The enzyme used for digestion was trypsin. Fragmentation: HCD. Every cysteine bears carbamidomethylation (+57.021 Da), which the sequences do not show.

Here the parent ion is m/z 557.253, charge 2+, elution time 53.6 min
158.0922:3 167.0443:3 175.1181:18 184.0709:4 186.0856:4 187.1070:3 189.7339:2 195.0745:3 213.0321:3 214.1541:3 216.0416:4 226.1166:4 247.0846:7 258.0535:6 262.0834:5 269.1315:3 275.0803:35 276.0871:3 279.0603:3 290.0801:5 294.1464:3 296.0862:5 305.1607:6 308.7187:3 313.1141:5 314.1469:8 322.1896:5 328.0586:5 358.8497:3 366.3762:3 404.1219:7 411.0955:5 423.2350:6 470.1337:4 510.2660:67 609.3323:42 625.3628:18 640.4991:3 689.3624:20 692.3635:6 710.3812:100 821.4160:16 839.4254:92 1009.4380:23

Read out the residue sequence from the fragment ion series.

The precursor sits at m/z 557.253 with charge 2+, so the neutral mass is 1112.491 Da.

With water plus a proton (19.018) as the starting point, the y ladder from the C-terminus reads:
y1 175.1181: +156.1003 = R
y2 322.1896: +147.0715 = F
y3 423.2350: +101.0454 = T
y4 510.2660: +87.0310 = S
y5 609.3323: +99.0663 = V
y6 710.3812: +101.0489 = T
y7 839.4254: +129.0442 = E
Mass difference, last y ion to MH+: 274.07 = maybe C(+57.02) + N; order not shown

Reading from the N-terminal end, the b series starts at a proton (1.007):
b2 275.0803: +274.0730 = maybe C(+57.02) + N; order not shown
b3 404.1219: +129.0416 = E

Combined: (274.0730 Da)ETVSTFR. These steps give only the mass of each gap.

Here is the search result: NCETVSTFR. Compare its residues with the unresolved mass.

- NC(+57.02): calculated 274.074, observed 274.0730
Its calculated mass is 1112.492 Da, and the precursor gives 1112.491.

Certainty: 99%
What each peak is: 175.1181 (y1 +R) | 322.1896 (y2 +F) | 423.2350 (y3 +T) | 510.2660 (y4 +S) | 609.3323 (y5 +V) | 710.3812 (y6 +T) | 839.4254 (y7 +E) | 275.0803 (b2 +NC) | 404.1219 (b3 +E) | 158.0922 (y1-NH3) | 305.1607 (y2-NH3) | 692.3635 (y6-H2O) | 821.4160 (y7-H2O) | 258.0535 (b2-NH3) | 247.0846 (a2) | 187.1070 (VS internal) | 262.0834 (CE-CO internal) | 290.0801 (CE internal)